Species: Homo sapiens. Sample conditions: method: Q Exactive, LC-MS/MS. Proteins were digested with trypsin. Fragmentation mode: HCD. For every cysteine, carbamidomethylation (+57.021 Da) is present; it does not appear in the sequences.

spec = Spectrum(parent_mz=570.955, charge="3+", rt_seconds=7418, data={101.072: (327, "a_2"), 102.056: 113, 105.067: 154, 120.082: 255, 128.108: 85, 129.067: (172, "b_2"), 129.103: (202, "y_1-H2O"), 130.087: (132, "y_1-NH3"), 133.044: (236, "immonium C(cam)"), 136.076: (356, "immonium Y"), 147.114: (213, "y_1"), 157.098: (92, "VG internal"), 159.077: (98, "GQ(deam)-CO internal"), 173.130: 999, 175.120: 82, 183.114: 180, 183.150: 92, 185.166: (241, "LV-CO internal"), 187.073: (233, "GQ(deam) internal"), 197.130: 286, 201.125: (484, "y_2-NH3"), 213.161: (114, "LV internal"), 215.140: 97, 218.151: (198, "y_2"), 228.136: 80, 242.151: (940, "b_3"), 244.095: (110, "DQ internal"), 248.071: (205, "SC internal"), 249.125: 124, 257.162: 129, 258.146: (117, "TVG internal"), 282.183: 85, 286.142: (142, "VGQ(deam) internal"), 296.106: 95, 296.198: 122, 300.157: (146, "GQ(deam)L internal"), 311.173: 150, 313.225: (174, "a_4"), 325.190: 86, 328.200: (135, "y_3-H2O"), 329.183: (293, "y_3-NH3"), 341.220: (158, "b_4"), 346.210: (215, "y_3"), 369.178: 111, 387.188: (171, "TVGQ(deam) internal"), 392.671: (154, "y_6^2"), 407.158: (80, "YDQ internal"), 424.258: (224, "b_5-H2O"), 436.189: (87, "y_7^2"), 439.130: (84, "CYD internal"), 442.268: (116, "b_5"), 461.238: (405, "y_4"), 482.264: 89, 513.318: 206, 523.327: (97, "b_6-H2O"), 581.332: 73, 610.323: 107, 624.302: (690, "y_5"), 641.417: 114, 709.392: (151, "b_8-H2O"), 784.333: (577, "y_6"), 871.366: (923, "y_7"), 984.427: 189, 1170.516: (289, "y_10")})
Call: GALVTVGQ(deam)LSCYDQAK, probability 0.99
Share of listed intensity explained: 70%
Cleavages seen: 12 of 15
Protein match: Mitochondrial dicarboxylate carrier (SLC25A10, Q9UBX3)
Observed mass: 1709.843 Da
Order taken from the database: G1-A2, G7-L9